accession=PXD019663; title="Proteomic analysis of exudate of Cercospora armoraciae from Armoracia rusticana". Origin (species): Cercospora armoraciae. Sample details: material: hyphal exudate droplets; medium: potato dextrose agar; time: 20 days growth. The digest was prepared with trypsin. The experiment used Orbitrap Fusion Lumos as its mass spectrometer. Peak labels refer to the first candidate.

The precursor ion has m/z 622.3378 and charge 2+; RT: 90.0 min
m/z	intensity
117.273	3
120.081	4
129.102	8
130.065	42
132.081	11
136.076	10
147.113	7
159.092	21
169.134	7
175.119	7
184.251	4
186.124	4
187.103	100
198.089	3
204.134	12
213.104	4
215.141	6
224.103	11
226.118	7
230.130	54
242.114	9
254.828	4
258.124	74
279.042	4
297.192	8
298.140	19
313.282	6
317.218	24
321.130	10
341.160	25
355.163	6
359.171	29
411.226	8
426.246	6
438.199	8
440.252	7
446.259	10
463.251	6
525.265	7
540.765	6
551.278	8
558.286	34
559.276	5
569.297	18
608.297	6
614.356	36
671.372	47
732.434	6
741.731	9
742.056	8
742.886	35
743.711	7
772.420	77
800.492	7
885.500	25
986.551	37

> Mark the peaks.
129.102	y_1-H2O
147.113	y_1
159.092	W immonium
186.124	y_2-H2O
204.134	y_2
215.141	internal-TI
226.118	internal-GPA
230.130	a_2
258.124	b_2
298.140	internal-PAE
317.218	y_3
341.160	b_3-H2O
355.163	internal-GPAE
359.171	b_3
411.226	internal-PAEL
446.259	y_4
614.356	y_6
671.372	y_7
772.420	y_8
885.500	y_9
986.551	y_10

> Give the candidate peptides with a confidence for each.
AWTITGPAELGK - 99%

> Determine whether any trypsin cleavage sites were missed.
There are none.

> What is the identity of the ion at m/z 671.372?
The peak at m/z 671.372 comes from y_7, that is, the last 7 residues (GPAELGK), charge 1+.

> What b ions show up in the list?
b2 and b3.